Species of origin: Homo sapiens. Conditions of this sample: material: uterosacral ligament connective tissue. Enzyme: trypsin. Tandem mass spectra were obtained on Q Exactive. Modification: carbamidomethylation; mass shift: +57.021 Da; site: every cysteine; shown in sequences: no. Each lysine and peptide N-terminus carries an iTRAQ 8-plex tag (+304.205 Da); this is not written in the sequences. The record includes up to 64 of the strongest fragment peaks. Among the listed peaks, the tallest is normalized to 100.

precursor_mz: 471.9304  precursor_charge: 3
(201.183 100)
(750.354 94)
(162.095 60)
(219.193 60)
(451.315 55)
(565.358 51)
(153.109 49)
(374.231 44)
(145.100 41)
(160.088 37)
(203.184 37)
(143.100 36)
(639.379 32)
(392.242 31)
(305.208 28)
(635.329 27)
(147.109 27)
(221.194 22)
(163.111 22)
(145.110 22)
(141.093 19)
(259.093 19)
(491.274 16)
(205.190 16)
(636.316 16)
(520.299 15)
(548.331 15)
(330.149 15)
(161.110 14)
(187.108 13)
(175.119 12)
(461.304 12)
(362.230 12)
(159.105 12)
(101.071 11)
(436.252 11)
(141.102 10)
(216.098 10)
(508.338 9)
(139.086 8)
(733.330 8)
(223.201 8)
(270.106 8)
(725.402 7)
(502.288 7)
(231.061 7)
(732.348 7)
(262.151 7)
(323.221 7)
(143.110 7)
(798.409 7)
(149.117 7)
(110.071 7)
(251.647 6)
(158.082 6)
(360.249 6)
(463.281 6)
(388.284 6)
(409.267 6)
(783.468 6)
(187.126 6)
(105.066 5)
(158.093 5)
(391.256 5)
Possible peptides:
1) SQDDVNK (almost certain, 99%)
Elemental formula: C45[13C]14H100N16[15N]2O21
Calculated monoisotopic mass: 1412.7721 Da
Precursor error: -1.9 ppm
Cleavages seen: 6 of 6
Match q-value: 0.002
Protein's organism: Homo sapiens
Neutral mass: 1412.769 Da
Annotated peaks: y1 (451.315), y2 (565.358), b1 (392.242), b2 (520.299), b3 (635.329), b4 (750.354), y2-NH3 (548.331), b2-H2O (502.288), b4-H2O (732.348), b4-NH3 (733.330), immonium Q (101.071), cleaved tag (305.208)